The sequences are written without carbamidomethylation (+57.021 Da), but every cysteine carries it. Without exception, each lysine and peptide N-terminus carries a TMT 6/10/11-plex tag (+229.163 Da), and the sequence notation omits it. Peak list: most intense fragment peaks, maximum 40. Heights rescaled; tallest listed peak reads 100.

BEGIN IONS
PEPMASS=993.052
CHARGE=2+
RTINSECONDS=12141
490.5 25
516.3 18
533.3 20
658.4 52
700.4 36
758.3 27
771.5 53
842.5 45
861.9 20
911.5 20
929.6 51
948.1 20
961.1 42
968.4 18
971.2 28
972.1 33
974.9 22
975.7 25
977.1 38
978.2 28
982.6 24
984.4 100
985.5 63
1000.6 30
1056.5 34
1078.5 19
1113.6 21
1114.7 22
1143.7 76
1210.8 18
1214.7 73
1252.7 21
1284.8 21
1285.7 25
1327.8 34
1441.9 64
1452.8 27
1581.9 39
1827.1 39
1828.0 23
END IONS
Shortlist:
#1 TNVNLASAPLLEQVMR [secure]
Modified residues: only the fixed ones | Elemental formula: C83[13C]4H150N23[15N]O26S | Monoisotopic mass: 1984.0978 Da | Explained intensity: 59% | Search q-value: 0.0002 | Source protein: Sterol 26-hydroxylase, mitochondrial (Cyp27a1, P17178) | Measured neutral mass: 1984.089 Da | Stretches of unproven order: T1-V3, P9-L10, L11-E12, Q13-R16
Explained peaks: a3 at 516.3, y4 at 533.3, b4 at 658.4, y6-NH3 at 758.3, b5 at 771.5, b6 at 842.5, b7-H2O at 911.5, b7 at 929.6, b8-H2O at 982.6, precursor-H2O 2+ at 984.4, y8 at 985.5, b8 at 1000.6, y9 at 1056.5, y10 at 1143.7, b10 at 1210.8, y11 at 1214.7, y12 at 1327.8, y13 at 1441.9, b12 at 1452.8

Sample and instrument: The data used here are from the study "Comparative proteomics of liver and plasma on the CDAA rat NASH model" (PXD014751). Sample organism: Rattus norvegicus. The sample: strain: Han Wistar (RjHan:WI); time: 12 weeks on diet; diet: CDAA and CSAA animals mixed in one TMT plex. Peptides were produced with trypsin as the protease. Mass spectrometer: Orbitrap Fusion Lumos. Fragmentation method: CID. MS2 resolution: low (0.5 m/z tolerance).